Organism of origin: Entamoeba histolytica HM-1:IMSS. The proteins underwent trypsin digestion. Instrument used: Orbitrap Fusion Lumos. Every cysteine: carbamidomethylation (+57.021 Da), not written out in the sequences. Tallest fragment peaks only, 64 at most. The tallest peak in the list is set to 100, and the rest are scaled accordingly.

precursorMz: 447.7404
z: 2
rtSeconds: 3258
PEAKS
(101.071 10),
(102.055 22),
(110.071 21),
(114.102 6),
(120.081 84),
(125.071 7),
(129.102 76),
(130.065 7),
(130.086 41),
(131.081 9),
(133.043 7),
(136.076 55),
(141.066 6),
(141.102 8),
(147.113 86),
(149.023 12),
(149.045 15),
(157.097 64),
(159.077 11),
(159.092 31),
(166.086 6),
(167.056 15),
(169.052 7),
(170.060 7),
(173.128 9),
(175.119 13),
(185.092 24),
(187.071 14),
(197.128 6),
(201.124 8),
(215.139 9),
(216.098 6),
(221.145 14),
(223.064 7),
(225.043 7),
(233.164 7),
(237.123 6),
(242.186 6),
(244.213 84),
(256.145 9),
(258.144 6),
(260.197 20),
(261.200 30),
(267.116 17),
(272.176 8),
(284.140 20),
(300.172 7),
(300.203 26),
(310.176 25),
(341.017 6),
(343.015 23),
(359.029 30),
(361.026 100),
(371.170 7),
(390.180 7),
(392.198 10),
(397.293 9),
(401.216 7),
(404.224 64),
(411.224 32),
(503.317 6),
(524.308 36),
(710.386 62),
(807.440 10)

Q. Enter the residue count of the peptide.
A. Peptide length = 7 residues.

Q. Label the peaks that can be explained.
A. 129.10: y1-H2O | 130.09: y1-NH3 | 136.08: imm(Y) | 147.11: y1 | 157.10: a2 | 159.09: imm(W) | 185.09: b2 | 310.18: y2 | 371.17: b3 | 401.22: int WLT | 404.22: y6²⁺ | 411.22: y3 | 524.31: y4 | 710.39: y5 | 807.44: y6

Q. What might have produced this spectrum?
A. {"SPWLTYK": 0.99}

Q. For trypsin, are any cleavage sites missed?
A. No missed sites.

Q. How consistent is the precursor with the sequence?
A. The error is +1.7 ppm, given a calculated m/z of 447.7396.

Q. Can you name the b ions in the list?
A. b2 and b3.